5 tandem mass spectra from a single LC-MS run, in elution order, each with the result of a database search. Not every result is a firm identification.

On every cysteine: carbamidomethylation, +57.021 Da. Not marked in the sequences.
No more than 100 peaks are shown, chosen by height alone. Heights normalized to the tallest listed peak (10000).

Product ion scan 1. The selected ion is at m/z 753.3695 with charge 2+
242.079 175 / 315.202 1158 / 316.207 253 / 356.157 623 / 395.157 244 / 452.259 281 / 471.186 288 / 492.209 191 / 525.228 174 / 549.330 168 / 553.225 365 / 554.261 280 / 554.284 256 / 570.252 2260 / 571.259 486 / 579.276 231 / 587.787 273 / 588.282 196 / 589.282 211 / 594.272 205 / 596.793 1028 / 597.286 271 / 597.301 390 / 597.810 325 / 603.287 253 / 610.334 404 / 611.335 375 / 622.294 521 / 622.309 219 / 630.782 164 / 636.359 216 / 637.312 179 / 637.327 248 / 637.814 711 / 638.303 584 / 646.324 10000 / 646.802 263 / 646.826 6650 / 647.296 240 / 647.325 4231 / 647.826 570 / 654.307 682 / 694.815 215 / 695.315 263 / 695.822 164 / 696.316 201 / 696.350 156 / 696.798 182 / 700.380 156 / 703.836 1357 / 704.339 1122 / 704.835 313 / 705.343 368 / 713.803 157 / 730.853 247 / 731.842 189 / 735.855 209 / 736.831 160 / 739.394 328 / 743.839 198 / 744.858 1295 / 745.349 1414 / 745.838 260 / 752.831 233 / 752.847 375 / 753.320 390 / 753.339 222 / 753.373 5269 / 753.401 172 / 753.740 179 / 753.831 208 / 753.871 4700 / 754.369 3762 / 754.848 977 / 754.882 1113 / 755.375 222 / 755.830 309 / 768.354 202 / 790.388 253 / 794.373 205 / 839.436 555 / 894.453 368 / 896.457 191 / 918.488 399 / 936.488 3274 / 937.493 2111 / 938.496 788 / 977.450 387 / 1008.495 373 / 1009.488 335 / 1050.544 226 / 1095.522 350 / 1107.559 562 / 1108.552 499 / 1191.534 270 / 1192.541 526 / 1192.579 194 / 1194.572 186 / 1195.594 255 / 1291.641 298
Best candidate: VDP(+15.99)AGNPTQSAHPAK
Confidence: 70%
Other contenders: anything else (30%)
Measured neutral mass: 1504.724 Da
Peak identities: 646.324 y13++, 646.826 y13++ iso1, 753.373 precursor++, 647.325 y13++ iso2, 936.488 y9, 570.252 b6, 937.493 y9 iso1, 703.836 y14++, 744.858 precursor-NH3++, 315.202 y3, 704.339 y14++ iso1, 938.496 y9 iso2, 637.814 y13-NH3++, 356.157 internal P(+15.99)AGN, 647.826 y13++ iso3, 1107.559 y11, 839.436 y8, 622.294 internal PTQSAH, 1108.552 y11 iso1, 571.259 b6 iso1, 610.334 y6, 918.488 y9-H2O, 705.343 y14++ iso3, 553.225 b6-NH3, 704.835 y14++ iso2, 1291.641 y13, 452.259 y4, 554.261 internal P(+15.99)AGNPT, 1191.534 b12, 695.315 y14-NH3++, 554.284 y11++, 316.207 y3 iso1, 1050.544 y10, 768.354 b8, 637.312 y13-H2O++, 695.822 y14-NH3++ iso1

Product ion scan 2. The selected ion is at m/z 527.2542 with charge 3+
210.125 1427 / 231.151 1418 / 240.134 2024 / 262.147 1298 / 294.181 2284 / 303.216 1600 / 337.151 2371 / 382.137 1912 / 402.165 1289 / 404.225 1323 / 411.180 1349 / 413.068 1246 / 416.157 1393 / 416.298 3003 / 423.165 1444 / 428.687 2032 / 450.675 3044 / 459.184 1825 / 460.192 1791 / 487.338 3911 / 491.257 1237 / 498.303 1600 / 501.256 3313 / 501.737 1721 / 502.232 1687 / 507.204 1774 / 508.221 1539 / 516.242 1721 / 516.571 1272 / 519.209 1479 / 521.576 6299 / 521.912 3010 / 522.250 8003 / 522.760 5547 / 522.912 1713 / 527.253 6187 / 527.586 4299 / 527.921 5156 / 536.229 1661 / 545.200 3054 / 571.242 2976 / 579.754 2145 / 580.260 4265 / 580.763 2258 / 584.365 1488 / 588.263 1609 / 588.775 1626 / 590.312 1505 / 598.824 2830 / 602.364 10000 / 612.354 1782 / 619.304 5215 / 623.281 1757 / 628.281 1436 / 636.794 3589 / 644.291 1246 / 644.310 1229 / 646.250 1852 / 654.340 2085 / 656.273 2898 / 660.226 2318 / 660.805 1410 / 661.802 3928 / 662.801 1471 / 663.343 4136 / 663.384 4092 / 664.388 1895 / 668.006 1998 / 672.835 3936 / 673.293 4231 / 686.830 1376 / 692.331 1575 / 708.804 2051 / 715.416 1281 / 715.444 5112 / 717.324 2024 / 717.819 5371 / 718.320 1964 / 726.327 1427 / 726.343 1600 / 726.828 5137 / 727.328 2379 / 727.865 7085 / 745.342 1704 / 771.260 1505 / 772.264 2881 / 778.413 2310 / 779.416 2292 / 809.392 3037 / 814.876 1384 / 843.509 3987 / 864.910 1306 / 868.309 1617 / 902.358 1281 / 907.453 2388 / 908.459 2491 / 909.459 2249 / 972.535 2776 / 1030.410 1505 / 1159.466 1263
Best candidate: KD(+14.02)YDHEDLQQFK
Confidence: 85%
Other contenders: anything else (15%)
Chemical formula: C70H102N18O24 | Monoisotopic mass: 1578.7314 Da | Intensity explained: 38% | Measured neutral mass: 1578.741 Da | Residues whose order the peaks leave open: Y3-D4, L8-Q9
Peak identities: 521.576 precursor-NH3+++, 527.253 precursor+++, 522.760 y8++, 717.819 y11-NH3++, 527.921 precursor+++ iso2, 527.586 precursor+++ iso1, 673.293 b5, 663.384 y5, 661.802 y10++, 545.200 internal D(+14.02)YDH, 450.675 b7-NH3++, 521.912 precursor-NH3+++ iso1, 571.242 b9-NH3++, 656.273 b5-NH3, 908.459 y7 iso1, 907.453 y7, 337.151 b5++, 778.413 y6, 779.416 y6 iso1, 294.181 y2, 909.459 y7 iso2, 579.754 b9++, 708.804 b11-NH3++, 240.134 b2-H2O, 717.324 b11++, 718.320 y11-NH3++ iso1, 382.137 internal DHE, 664.388 y5 iso1, 459.184 b7++, 536.229 b4, 519.209 b4-NH3, 726.327 y11++, 416.157 internal YDH

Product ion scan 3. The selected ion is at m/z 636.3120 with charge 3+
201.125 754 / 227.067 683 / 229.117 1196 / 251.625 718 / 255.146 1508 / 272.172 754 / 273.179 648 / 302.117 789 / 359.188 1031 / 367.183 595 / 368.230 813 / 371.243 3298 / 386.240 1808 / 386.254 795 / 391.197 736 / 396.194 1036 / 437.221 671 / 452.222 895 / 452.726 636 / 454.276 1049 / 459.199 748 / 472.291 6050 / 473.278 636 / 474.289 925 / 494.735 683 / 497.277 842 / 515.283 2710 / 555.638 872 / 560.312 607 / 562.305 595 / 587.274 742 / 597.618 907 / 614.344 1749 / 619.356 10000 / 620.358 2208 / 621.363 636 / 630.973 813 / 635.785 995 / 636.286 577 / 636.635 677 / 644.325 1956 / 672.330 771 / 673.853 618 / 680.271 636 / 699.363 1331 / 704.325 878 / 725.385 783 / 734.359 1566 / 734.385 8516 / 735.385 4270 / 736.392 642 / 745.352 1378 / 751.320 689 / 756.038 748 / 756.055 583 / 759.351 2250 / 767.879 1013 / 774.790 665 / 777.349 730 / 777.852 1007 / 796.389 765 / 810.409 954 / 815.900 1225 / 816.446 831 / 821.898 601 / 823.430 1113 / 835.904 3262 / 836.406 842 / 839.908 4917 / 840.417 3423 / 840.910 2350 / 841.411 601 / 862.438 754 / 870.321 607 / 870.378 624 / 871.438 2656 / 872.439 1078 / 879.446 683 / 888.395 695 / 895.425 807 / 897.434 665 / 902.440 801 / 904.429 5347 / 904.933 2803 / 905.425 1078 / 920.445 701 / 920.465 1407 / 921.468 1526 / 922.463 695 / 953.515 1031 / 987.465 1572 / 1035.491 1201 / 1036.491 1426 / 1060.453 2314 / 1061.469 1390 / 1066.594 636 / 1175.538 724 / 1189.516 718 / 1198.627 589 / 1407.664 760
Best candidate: VESGKLEEDWDFT(+27.99)VPK
Confidence: 85%
Other contenders: anything else (15%)
Chemical formula: C86H127N19O30 | Monoisotopic mass: 1905.8996 Da | Intensity explained: 44% | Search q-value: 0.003 | Measured neutral mass: 1905.914 Da | Residues whose order the peaks leave open: K5-L6, F12-K16
Peak identities: 619.356 y5, 734.385 y6, 904.429 y15++, 839.908 y14++, 735.385 y6 iso1, 840.417 y14++ iso1, 904.933 y15++ iso1, 759.351 y12-NH3++, 620.358 y5 iso1, 386.240 internal SGKL, 614.344 b6, 987.465 b9, 1036.491 y8 iso1, 1035.491 y8, 229.117 b2, 454.276 y4-H2O, 767.879 y12++, 452.222 y7-NH3++, 895.425 y15-H2O++, 902.440 y7-H2O, 725.385 b7-H2O, 796.389 y13++, 201.125 a2, 587.274 b10++, 920.445 y7, 736.392 y6 iso2, 452.726 y7-NH3++ iso1, 621.363 y5 iso2

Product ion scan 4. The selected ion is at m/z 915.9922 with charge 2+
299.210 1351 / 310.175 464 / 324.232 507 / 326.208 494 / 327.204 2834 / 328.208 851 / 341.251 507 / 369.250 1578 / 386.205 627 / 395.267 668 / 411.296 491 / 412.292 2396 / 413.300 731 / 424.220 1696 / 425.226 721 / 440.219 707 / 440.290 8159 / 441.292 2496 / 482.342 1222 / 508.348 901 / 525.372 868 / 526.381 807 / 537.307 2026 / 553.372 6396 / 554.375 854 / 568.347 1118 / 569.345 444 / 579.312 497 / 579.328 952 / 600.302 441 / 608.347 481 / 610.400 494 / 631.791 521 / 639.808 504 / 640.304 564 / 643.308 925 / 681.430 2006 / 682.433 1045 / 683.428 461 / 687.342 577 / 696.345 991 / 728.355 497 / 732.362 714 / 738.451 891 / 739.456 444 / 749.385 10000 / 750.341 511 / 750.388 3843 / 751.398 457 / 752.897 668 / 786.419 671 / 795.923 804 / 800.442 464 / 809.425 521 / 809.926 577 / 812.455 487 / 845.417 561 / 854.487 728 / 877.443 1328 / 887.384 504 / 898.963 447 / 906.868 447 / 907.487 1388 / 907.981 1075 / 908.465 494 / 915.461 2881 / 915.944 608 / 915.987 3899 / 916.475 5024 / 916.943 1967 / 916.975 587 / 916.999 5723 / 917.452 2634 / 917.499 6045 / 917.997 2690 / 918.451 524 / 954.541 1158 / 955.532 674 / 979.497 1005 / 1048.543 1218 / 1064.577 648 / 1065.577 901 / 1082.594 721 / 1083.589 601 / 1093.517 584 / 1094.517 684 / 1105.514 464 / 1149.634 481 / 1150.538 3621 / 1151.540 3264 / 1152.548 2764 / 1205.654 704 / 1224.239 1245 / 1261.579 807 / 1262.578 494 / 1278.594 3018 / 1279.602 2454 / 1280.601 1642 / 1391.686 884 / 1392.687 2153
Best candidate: none found
Measured neutral mass: 1829.970 Da

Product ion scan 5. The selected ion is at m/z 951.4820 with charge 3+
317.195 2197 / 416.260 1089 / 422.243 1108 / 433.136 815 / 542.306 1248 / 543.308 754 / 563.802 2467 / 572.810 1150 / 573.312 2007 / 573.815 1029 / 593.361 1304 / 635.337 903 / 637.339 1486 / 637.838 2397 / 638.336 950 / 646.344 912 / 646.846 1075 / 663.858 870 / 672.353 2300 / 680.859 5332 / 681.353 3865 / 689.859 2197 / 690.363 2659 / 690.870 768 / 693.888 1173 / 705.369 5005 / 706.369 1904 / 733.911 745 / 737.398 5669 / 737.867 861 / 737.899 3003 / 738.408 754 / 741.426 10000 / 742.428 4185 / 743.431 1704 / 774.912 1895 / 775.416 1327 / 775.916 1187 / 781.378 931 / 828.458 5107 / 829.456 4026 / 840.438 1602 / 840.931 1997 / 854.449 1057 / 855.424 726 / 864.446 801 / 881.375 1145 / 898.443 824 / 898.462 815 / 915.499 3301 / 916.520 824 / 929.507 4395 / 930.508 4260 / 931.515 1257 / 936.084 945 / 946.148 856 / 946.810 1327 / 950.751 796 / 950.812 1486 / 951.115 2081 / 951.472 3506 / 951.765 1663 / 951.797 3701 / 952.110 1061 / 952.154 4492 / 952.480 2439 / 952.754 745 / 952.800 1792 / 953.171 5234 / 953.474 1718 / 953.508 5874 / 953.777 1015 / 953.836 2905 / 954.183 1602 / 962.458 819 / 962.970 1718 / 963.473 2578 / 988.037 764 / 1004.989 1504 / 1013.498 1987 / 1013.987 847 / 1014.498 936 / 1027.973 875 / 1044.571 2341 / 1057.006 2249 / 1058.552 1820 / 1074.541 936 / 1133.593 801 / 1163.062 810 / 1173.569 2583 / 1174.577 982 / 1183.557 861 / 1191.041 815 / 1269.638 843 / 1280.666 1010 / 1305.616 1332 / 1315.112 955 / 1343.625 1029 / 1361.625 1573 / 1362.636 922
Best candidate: K(+14.02)QGITYPIQTFSIGMDE(+14.02)SSPDLVAAR
Confidence: 75%
Other contenders: anything else (25%)
Measured neutral mass: 2851.424 Da
Peak identities: 741.426 y7, 737.398 b13-H2O++, 680.859 b12-H2O++, 828.458 y8, 742.428 y7 iso1, 829.456 y8 iso1, 915.499 y9, 737.899 b13-H2O++ iso1, 690.363 b12++ iso1, 1173.569 y11, 637.838 b11-NH3++, 317.195 y3, 689.859 b12++, 774.912 b14++, 1058.552 y10, 743.431 y7 iso2, 840.438 b15++, 1361.625 y13, 637.339 b11-H2O++, 775.416 b14++ iso1, 775.916 b14++ iso2, 572.810 b10++, 416.260 y4, 646.846 b11++ iso1, 1343.625 y13-H2O, 1174.577 y11 iso1, 638.336 b11-NH3++ iso1, 1074.541 y20++, 781.378 y15++, 1362.636 y13 iso1, 646.344 b11++, 737.867 y14++, 898.462 y9-NH3, 690.870 b12++ iso2

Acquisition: Sample species: Adineta vaga. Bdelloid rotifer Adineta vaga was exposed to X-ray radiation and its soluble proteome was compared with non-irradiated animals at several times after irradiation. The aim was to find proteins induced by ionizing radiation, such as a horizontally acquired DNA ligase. Protease: trypsin. Spectra from timsTOF Pro.